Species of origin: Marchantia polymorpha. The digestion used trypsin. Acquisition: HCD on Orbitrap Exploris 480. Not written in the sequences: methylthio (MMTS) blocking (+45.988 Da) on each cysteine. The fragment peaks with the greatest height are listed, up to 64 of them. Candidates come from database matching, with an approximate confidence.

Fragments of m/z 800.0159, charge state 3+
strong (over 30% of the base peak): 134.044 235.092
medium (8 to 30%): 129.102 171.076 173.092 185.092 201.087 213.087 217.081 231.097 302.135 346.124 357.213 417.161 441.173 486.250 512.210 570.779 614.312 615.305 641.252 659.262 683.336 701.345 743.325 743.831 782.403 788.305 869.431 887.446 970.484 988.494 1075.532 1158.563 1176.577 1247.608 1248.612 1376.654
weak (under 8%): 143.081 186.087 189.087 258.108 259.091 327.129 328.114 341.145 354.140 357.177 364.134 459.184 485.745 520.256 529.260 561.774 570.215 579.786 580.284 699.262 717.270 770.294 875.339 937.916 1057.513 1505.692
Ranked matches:
#1 KEVEQSVSTSTAEETGDGGAAETD - 99%
Chemical formula: C94H152N26O47
Matched intensity: 77%
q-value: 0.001
From protein: DEK-C domain-containing protein (AXG93_2958s1190, A0A176VFR9)
Protein's organism: Marchantia polymorpha
Residues the ladder does not order: K1-V3, V7-S8, T15-A21
Fragment assignments: 235.092 = y2 | 134.044 = y1 | 201.087 = internal-AE | 217.081 = y2-H2O | 701.345 = b6 | 988.494 = b9 | 887.446 = b8 | 357.213 = b3 | 614.312 = b5 | 173.092 = internal-TA | 346.124 = y3-H2O | 417.161 = y4-H2O | 171.076 = internal-ST-H2O | 213.087 = internal-ET-H2O | 1158.563 = b11-H2O | 1075.532 = b10 | 615.305 = b12-H2O²⁺ | 1248.612 = b12+i | 1247.608 = b12 | 869.431 = b8-H2O | 1176.577 = b11 | 486.250 = b4 | 302.135 = internal-TAE | 683.336 = b6-H2O | 1376.654 = b13 | 782.403 = b7-H2O | 970.484 = b9-H2O | 231.097 = internal-ET | 186.087 = internal-GGA | 529.260 = b10-H2O²⁺ | 875.339 = y10-H2O | 485.745 = b9-H2O²⁺ | 259.091 = internal-EE | 258.108 = internal-EQ | 580.284 = b11-H2O²⁺+i | 1057.513 = b10-H2O | 1505.692 = b14 | 717.270 = y8-H2O | 579.786 = b11-H2O²⁺ | 143.081 = internal-AA | 357.177 = internal-VEQ | 189.087 = internal-ST | 364.134 = y3 | 937.916 = b19-H2O²⁺